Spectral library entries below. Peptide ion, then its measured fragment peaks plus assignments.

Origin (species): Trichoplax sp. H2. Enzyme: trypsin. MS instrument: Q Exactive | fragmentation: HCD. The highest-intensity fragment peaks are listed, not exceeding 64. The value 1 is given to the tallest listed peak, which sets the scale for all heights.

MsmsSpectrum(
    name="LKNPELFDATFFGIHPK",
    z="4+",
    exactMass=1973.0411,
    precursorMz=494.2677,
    mz=[147.112, 159.075, 200.138, 212.102, 221.128, 227.102, 242.185, 244.164, 263.101, 267.149, 270.107, 277.667, 290.159, 308.170, 341.146, 356.230, 375.119, 381.224, 441.242, 455.240, 479.260, 500.353, 514.270, 551.325, 582.323, 647.414, 698.394, 699.410, 760.504, 794.224, 845.460, 1129.073],
    y=[0.129, 0.216, 0.367, 0.125, 0.171, 0.140, 0.172, 0.610, 0.388, 0.123, 0.138, 0.171, 0.133, 0.616, 0.107, 0.137, 0.094, 0.112, 0.141, 0.176, 0.099, 0.133, 0.115, 1.000, 0.382, 0.184, 0.606, 0.137, 0.136, 0.101, 0.482, 0.096],
    ann=["y1", "", "", "NP internal", "", "PE internal", "b2", "y2", "FD internal", "", "", "", "", "GIH internal", "NPE internal", "b3", "", "y3", "", "FGIH internal", "b8++", "", "", "y5", "b5", "", "y6", "", "", "", "y7", ""]
)
ID confidence: 0.99

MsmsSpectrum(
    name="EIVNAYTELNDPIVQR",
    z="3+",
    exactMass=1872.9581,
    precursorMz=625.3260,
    mz=[129.102, 136.076, 157.133, 159.113, 173.129, 175.119, 183.149, 185.128, 185.165, 186.087, 187.145, 197.129, 199.107, 209.425, 211.144, 214.119, 215.139, 222.083, 225.124, 230.078, 243.134, 261.973, 285.156, 292.297, 303.177, 306.695, 336.050, 337.023, 343.161, 349.150, 357.175, 363.338, 376.015, 376.993, 385.257, 392.237, 392.744, 402.245, 404.007, 438.233, 458.303, 509.272, 515.332, 527.281, 612.384, 631.392, 719.806, 727.412, 760.432, 783.471, 787.430, 798.426, 841.448, 847.465, 1036.379, 1066.526, 1292.443],
    y=[0.072, 0.296, 0.215, 0.046, 0.082, 0.295, 0.092, 0.055, 0.056, 0.055, 0.158, 0.071, 0.047, 0.039, 0.067, 0.087, 0.379, 0.043, 0.070, 0.047, 0.071, 0.198, 0.052, 0.041, 0.080, 0.329, 0.043, 0.043, 0.069, 0.060, 0.050, 0.040, 0.231, 0.064, 0.192, 0.054, 0.057, 0.261, 0.070, 0.071, 0.051, 0.204, 0.176, 0.070, 1.000, 0.095, 0.055, 0.179, 0.062, 0.188, 0.051, 0.077, 0.330, 0.282, 0.074, 0.047, 0.054],
    ann=["", "Imm-Y", "", "", "", "y1", "PI-CO internal", "", "", "NA internal", "", "", "", "", "PI internal", "VN internal", "a2", "", "b2-H2O", "ND internal", "b2", "", "VNA internal", "", "y2", "y5++", "", "", "LND internal", "NAY internal", "ELN internal", "", "", "", "", "", "", "y3", "", "b4-H2O", "", "b5-H2O", "y4", "b5", "y5", "", "", "y6", "", "", "", "", "y7", "", "", "", ""]
)
ID confidence: 0.99

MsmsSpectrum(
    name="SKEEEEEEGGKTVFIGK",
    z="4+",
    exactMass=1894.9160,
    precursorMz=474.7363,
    mz=[131.117, 133.043, 141.103, 147.102, 147.112, 167.081, 171.112, 173.128, 175.119, 186.124, 187.107, 195.076, 195.112, 204.134, 213.087, 216.134, 231.096, 233.165, 234.090, 240.135, 241.082, 243.146, 259.092, 274.123, 303.214, 317.219, 327.166, 334.161, 345.175, 348.191, 352.113, 370.125, 387.868, 388.134, 388.671, 397.184, 415.182, 443.896, 453.723, 453.774, 456.208, 464.286, 488.917, 488.983, 500.953, 509.288, 516.913, 518.300, 518.365, 518.795, 532.284, 563.354, 564.806, 573.812, 582.818, 585.253, 603.261, 633.329, 638.326, 664.404, 683.338, 714.301, 732.307, 793.363],
    y=[0.112, 0.092, 0.039, 0.039, 0.285, 0.037, 0.036, 0.058, 0.238, 0.382, 0.039, 0.107, 0.050, 1.000, 0.149, 0.278, 0.122, 0.088, 0.036, 0.041, 0.526, 0.039, 0.245, 0.048, 0.581, 0.325, 0.130, 0.040, 0.098, 0.102, 0.105, 0.101, 0.165, 0.052, 0.046, 0.244, 0.040, 0.098, 0.079, 0.391, 0.120, 0.358, 0.576, 0.049, 0.194, 0.281, 0.039, 0.181, 0.037, 0.097, 0.059, 0.136, 0.054, 0.129, 0.125, 0.135, 0.152, 0.240, 0.042, 0.209, 0.043, 0.040, 0.109, 0.323],
    ann=["", "", "", "", "y1", "", "IG internal", "", "", "y2-H2O", "y2-NH3", "", "", "y2", "", "b2", "EE-CO internal", "", "", "", "EE-H2O internal", "GGK internal", "EE internal", "", "", "y3", "b3-H2O", "", "b3", "TVF internal", "", "EEE-H2O internal", "", "EEE internal", "", "", "", "", "", "y9++", "b4-H2O", "y4", "", "", "", "y10-H2O++", "", "y10++", "", "", "", "y5", "", "y11-H2O++", "y11++", "b5-H2O", "b5", "", "y12-H2O++", "y6", "", "b6-H2O", "b6", ""]
)
ID confidence: 0.99